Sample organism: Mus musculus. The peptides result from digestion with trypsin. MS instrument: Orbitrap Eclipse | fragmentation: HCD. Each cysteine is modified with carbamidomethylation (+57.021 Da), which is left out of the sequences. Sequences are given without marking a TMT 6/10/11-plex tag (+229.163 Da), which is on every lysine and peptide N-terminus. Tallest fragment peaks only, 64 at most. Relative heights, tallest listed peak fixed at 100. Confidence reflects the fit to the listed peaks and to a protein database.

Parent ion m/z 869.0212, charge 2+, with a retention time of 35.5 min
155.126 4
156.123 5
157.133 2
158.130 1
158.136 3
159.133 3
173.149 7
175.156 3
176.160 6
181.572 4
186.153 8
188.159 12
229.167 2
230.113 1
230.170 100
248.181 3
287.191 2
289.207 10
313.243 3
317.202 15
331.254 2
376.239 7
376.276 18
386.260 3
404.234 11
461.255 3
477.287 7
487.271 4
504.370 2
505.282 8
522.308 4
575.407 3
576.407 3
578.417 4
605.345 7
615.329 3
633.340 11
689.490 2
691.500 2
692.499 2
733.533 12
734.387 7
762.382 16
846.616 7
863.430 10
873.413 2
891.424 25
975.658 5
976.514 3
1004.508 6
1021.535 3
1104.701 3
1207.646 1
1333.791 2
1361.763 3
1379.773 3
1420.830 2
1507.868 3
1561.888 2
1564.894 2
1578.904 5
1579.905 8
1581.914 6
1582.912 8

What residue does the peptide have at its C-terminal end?
That is lysine (K).

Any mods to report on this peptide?
No modification to report.

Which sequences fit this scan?
1) SSTQEEIKK (prob. 99%)

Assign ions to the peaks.
internal-TQ at 230.113; whole tag at 230.170; a1+ at 289.207; b1+ at 317.202; a2+ at 376.239; y1+ at 376.276; b2+ at 404.234; a3+ at 477.287; b3-H2O+ at 487.271; b3+ at 505.282; a4+ at 605.345; b4-H2O+ at 615.329; b4+ at 633.340; y2+ at 733.533; a5+ at 734.387; b5+ at 762.382; y3+ at 846.616; a6+ at 863.430; b6-H2O+ at 873.413; b6+ at 891.424; y4+ at 975.658; a7+ at 976.514; b7+ at 1004.508; y5+ at 1104.701; b8+ at 1361.763; y8+ at 1420.830

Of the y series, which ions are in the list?
y1, y2, y3, y4, y5 and y8.

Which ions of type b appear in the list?
b1, b2, b3, b4, b5, b6, b7 and b8.